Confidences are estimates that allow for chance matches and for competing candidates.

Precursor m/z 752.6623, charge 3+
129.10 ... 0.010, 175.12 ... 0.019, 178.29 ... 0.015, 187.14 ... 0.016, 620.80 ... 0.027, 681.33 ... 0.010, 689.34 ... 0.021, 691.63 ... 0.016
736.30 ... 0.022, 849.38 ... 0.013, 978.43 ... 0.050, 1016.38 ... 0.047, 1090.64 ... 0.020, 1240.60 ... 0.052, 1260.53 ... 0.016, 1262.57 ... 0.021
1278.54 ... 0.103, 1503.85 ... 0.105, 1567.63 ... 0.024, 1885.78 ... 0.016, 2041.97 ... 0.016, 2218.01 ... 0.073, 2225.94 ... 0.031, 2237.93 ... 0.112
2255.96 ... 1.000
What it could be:
* SPWSNKYDPPLEDGAMPSAR plus a calcium ion in place of two protons (+37.947 Da), site not determined (prob. 0.40)
* none of these (prob. 0.60)
Precursor neutral mass: 2254.965 Da
Identified fragments: 175.12 -> y1, 620.80 -> y12(2+), 689.34 -> y7, 1016.38 -> b8, 1240.60 -> y12, 1567.63 -> b13, 1885.78 -> y17, 2255.96 -> precursor

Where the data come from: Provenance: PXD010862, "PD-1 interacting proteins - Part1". The sample analysed here came from Mus musculus. Conditions of this sample: material: CD4+ effector T cells; extract: Strep-Tactin affinity purification of PD-1 complexes. Digestion was done with trypsin. Recorded on Orbitrap Fusion Lumos. Charge deconvolution was applied to those fragments whose charge was readable.